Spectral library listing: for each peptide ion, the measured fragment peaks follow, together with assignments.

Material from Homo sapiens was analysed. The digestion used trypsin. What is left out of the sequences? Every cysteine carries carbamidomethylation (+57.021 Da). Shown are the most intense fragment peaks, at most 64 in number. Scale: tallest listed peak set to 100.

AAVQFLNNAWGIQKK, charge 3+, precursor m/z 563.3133
207.112 19
275.212 20 y2
310.124 15
363.211 16
372.186 27
375.203 16 internal VQF
389.712 16
437.245 20
444.207 18
447.658 16
448.205 21
467.144 22
476.037 22
487.346 20
488.270 16
494.206 29
504.250 24
529.329 16
531.290 15
536.815 17
546.290 15
557.213 17
561.294 20
569.338 44
572.965 17
573.380 82 y5
583.248 24
587.278 55
600.292 20
611.755 21
618.251 24
620.876 19
622.382 19
623.308 17
650.283 15
652.352 15
659.867 15 y11 2+
660.367 84
665.877 25
671.321 20
672.309 43
674.342 27
687.456 39
695.422 21
699.358 18
715.385 16 y12-NH3 2+
719.261 22
759.452 63 y6
762.466 18
773.428 16 y13 2+
830.482 19 y7
832.462 20
859.472 31
943.488 17
946.472 19
971.498 21
998.416 17
1058.566 19 y9
1060.586 58
1069.559 15
1171.659 49 y10
1333.875 32
1446.786 100 y12
1556.705 58
Confidence: 0.99

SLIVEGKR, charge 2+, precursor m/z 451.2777
283.134 3
296.131 5
300.204 4
314.212 3 b3
319.167 3
323.135 3
339.167 3
348.195 2
351.719 4
360.239 16 y3
362.237 4
366.143 2
392.736 2
412.181 3
417.241 5
430.228 18
435.258 4
437.231 5
442.259 3
447.222 5
449.186 3
454.241 10
459.173 4
472.275 11
473.314 4
473.926 5
488.344 3
489.282 31 y4
491.290 4
495.246 5
509.322 2
525.233 4
529.272 3
531.354 3
535.304 4
536.279 3
545.314 4
551.300 2
553.308 3
558.258 13
561.350 3
566.329 3
569.364 3
571.319 4 y5-NH3
576.262 6
588.347 100 y5
601.373 5
608.381 3
616.257 5
625.321 3
641.340 3
656.431 4
671.335 12
674.433 3
685.414 5
689.349 24
700.327 4
701.434 79 y6
755.375 4
773.519 3
789.811 4
809.395 3
817.818 5
900.570 7
Confidence: 0.99